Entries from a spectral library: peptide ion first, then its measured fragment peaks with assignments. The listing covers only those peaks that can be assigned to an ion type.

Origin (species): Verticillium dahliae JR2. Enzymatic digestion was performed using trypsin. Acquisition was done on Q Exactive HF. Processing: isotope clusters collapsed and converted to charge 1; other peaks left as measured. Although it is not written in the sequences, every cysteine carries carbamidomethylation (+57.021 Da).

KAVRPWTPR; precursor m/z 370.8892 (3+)
84.081 51 K-17 immonium
112.088 1 R-17 immonium
143.118 3 int AV-28
171.113 2 int AV
175.119 4 y1
255.144 4 y2-17
272.172 3 y2
327.214 2 int AVR
373.218 1 y3
656.353 11 y5
911.522 18 y7
982.558 100 y8
Est. probability: 99%